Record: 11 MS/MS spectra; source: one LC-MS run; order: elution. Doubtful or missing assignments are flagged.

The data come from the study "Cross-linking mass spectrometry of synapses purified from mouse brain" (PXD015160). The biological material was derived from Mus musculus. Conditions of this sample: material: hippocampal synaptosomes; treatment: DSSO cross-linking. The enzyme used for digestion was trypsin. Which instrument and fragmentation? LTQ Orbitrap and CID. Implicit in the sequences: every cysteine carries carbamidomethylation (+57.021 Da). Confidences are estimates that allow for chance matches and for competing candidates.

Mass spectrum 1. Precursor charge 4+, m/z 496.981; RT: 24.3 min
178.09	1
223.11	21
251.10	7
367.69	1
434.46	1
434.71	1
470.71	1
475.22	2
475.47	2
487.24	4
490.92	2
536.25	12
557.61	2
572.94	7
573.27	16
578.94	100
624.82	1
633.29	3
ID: SYQM(ox)PVRDEESESQRK
ID confidence: 90%
Monoisotopic mass: 1983.8956 Da | Protein's organism: Mus musculus
Peak assignments:
578.94  y14+++
223.11  a2+
536.25  y13+++
251.10  b2+
487.24  y12+++
633.29  y15+++
475.22  y15++++
475.47  y15++++ M+1
434.46  y14++++
367.69  y6++
434.71  y14++++ M+1

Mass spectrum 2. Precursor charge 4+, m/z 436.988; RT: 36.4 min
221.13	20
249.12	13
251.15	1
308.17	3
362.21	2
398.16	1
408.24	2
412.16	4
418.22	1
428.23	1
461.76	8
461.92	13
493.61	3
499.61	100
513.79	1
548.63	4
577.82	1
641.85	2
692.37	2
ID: TFITQQGIKSQHQTK
ID confidence: 90%
Monoisotopic mass: 1743.9268 Da | Protein's organism: Mus musculus
Peak assignments:
499.61  y13+++
221.13  a2+
249.12  b2+
461.92  y12+++
548.63  y14+++
692.37  y12++
641.85  y11++
362.21  b3+
428.23  y11+++
513.79  y9++
577.82  y10++

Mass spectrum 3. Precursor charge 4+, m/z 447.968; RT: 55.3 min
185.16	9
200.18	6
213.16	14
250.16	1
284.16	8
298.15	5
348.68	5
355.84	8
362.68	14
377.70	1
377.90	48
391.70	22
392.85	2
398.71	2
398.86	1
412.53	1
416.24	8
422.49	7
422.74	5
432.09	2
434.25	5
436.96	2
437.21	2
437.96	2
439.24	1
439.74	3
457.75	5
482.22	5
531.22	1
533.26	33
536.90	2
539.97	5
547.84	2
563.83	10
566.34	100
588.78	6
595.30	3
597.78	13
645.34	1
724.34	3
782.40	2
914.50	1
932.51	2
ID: AHCLIEPQCGHLPEK
ID confidence: 60%
Peak assignments:
533.26  y9++
362.68  b6++
597.78  y10++
355.84  y9+++
588.78  y10-H2O++
298.15  b5++
482.22  b4+
724.34  b6+
595.30  b5+
398.86  y10+++

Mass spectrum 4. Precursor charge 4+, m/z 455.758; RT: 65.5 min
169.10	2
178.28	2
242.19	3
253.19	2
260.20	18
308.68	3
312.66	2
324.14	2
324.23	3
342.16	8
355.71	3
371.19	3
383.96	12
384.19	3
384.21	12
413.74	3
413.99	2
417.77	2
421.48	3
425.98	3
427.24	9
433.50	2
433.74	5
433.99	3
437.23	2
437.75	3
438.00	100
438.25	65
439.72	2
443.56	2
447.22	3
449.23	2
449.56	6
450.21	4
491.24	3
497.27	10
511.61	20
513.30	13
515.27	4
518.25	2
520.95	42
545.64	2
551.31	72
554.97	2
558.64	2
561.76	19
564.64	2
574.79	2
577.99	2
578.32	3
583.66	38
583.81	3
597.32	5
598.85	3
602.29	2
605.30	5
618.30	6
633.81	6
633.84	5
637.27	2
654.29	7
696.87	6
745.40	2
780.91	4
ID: APNGQRPVDRNLLELK
ID confidence: 85%
Monoisotopic mass: 1819.0064 Da | Protein's organism: Mus musculus
Peak assignments:
438.00  y15++++
551.31  y14+++
438.25  y15++++ M+1
520.95  b14+++
583.66  y15+++
260.20  y2+
513.30  y13+++
450.21  b5-H2O+
780.91  b14++
598.85  y10++
242.19  y2-H2O+
413.74  y14++++
169.10  b2+
413.99  y14++++ M+1
558.64  b15+++
312.66  b6++

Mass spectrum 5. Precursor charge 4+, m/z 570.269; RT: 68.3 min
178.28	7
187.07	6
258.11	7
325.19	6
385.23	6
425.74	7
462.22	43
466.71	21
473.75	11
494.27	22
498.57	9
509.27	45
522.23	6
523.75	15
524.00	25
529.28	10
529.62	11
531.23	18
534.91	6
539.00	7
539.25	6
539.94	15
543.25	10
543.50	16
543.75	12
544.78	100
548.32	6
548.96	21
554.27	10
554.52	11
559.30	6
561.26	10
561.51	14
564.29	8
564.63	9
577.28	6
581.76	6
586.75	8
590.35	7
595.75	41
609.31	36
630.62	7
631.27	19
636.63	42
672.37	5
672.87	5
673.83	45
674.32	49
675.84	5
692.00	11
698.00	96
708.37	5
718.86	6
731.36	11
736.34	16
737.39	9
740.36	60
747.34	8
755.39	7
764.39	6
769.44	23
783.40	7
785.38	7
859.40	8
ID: ADALREEM(ox)EEAANRVEICR
ID confidence: 99%
Monoisotopic mass: 2277.0478 Da | Protein's organism: Mus musculus
Peak assignments:
544.78  y9++
698.00  y17+++
674.32  y16+++
509.27  y8++
673.83  y11++
636.63  y15+++
595.75  b10++
609.31  y10++
524.00  y17++++ M+1
466.71  b8++
631.27  b11++
531.23  b9++
736.34  y18+++
523.75  y17++++
473.75  y7++
554.52  parent-CH4SO++++ M+1
554.27  parent-CH4SO++++
498.57  y12+++
747.34  y12++
586.75  b10-H2O++
258.11  b3+
785.38  b7+
577.28  y4+
534.91  b14+++
522.23  b9-H2O++
187.07  b2+

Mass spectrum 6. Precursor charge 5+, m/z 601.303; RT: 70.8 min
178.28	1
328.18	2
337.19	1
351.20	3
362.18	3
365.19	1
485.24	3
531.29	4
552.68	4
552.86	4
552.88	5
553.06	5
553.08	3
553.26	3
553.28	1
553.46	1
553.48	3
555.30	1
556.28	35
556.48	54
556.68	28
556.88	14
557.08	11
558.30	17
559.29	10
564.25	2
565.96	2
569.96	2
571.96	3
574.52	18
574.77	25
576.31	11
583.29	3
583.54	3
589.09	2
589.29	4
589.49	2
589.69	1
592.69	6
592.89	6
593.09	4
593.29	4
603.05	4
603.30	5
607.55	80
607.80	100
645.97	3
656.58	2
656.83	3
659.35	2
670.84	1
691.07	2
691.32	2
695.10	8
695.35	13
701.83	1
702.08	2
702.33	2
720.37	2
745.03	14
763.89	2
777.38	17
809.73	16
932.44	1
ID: QPPGPVPPPSLPSERAEHTLM(ox)GPGGSTHR
ID confidence: 60%
Peak assignments:
556.48  y27^5 M+1
556.28  y27^5
556.68  y27^5 M+2
777.38  y22+++
558.30  b6-H2O+
809.73  y23+++
556.88  y27^5 M+3
745.03  y21+++
576.31  b6+
559.29  b6-NH3+
645.97  y18+++
362.18  b4-H2O+

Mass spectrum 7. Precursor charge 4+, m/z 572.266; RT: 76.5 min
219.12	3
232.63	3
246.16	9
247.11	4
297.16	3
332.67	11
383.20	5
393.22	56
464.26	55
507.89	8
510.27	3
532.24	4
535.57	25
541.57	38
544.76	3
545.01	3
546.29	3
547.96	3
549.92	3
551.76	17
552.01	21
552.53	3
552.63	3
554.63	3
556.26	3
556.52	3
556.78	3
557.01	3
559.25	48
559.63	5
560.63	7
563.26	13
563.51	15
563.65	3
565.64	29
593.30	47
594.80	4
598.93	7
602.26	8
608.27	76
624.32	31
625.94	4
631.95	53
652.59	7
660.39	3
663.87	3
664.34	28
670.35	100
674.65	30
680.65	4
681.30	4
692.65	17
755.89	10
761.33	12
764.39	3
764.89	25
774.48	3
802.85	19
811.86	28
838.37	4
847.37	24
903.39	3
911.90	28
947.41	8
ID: M(ox)VSSYLVHHGYCATAEAFAR
ID confidence: 90%
Monoisotopic mass: 2285.0358 Da | Protein's organism: Mus musculus
Peak assignments:
608.27  b16+++
393.22  y3+
464.26  y4+
631.95  b17+++
593.30  y5+
541.57  b14+++
664.34  y6+
911.90  b16++
811.86  b14++
847.37  b15++
802.85  b14-H2O++
761.33  b13++
332.67  y6++
246.16  y2+
947.41  b17++
507.89  b13+++
383.20  y7++
680.65  y18+++
838.37  b15-H2O++
247.11  b2+
297.16  y5++
219.12  a2+
232.63  y4++
556.26  parent-CH4SO++++
556.52  parent-CH4SO++++ M+1

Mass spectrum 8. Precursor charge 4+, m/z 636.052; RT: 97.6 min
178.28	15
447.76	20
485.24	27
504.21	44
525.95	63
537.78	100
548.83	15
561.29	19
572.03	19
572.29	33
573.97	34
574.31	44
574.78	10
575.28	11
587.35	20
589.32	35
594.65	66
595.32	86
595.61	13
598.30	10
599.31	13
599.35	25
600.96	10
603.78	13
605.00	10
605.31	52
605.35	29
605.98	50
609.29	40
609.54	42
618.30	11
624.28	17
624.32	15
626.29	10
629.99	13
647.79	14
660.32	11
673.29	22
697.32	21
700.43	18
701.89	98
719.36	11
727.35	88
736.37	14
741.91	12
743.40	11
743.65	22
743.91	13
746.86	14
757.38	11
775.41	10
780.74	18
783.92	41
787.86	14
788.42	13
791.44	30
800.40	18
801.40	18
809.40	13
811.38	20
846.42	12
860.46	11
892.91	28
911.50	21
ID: KNNADTLYEVVCLESESERER
ID confidence: 90%
Monoisotopic mass: 2540.1813 Da | Protein's organism: Mus musculus
Peak assignments:
892.91  y14++
697.32  y11++
811.38  y13++
746.86  y12++
647.79  y10++
595.61  y14+++
757.38  b7+
575.28  b10++ M+1
574.78  b10++
626.29  b6-H2O+

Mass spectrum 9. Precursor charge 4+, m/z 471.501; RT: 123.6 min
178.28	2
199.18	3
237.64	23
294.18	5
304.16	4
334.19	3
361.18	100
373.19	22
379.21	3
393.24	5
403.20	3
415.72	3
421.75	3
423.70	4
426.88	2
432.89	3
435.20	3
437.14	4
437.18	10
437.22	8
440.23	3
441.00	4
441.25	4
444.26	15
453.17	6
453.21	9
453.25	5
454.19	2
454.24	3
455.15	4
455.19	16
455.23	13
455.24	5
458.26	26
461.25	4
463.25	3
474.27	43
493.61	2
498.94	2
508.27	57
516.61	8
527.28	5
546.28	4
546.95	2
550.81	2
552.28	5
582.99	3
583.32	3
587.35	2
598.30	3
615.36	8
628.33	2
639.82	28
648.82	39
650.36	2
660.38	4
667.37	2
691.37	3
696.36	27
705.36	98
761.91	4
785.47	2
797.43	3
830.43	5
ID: VEIMHTHSLFTLLGER
ID confidence: 90%
Monoisotopic mass: 1881.9771 Da | Protein's organism: Mus musculus
Peak assignments:
361.18  y3+
705.36  b12++
508.27  b13+++
474.27  y4+
648.82  b11++
639.82  b11-H2O++
696.36  b12-H2O++
237.64  y4++
455.23  b4-H2O+
294.18  y5++
527.28  b14+++
304.16  y2+
761.91  b13++
432.89  b11+++
598.30  b10++
628.33  parent+++
587.35  y5+

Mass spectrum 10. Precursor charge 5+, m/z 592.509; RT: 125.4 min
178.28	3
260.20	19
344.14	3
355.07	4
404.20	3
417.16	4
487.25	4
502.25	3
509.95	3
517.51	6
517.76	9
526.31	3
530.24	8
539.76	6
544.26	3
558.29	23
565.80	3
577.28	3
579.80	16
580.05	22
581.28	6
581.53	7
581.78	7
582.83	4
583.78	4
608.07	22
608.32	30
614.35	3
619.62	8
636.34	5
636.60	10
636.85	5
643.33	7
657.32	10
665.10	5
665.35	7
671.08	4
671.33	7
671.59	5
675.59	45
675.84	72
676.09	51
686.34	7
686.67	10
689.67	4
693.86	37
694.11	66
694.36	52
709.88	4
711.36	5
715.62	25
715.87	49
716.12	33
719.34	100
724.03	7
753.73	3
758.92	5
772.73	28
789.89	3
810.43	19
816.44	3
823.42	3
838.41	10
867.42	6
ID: VSDDILGSSDRPGSGVHVEVHDLLVDIK
ID confidence: 60%
Peak assignments:
772.73  y22+++
810.43  y23+++
260.20  y2+
530.24  b5+
643.33  b6+
417.16  b4+
753.73  y21+++
526.31  y9++
502.25  a5+

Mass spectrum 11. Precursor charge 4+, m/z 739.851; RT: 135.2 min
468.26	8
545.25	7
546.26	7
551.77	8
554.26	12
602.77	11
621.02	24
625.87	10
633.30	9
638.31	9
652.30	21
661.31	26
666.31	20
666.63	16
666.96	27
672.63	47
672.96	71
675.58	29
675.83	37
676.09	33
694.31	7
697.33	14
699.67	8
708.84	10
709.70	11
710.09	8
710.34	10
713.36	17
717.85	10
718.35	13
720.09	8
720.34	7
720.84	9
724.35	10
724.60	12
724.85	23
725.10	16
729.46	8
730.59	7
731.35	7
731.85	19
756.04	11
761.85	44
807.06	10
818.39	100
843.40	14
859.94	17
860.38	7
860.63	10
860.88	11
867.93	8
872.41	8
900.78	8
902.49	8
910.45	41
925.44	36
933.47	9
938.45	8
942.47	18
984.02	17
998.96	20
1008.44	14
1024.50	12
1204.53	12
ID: ESLRPYDVM(ox)DVIEQYSAGHLDM(ox)LSR
ID confidence: 90%
Monoisotopic mass: 2955.3743 Da | Protein's organism: Mus musculus
Peak assignments:
818.39  y14++
761.85  y13++
925.44  y16++
661.31  b11++
652.30  b11-H2O++
666.31  y17+++
998.96  y17++
942.47  b8-H2O+
843.40  b7-H2O+
697.33  y12++
718.35  b12++ M+1
554.26  b9++
1204.53  b10-H2O+
602.77  b10-H2O++
717.85  b12++
708.84  b12-H2O++
633.30  y11++
468.26  b4-H2O+
551.77  y10++
867.93  y15++
545.25  b9-H2O++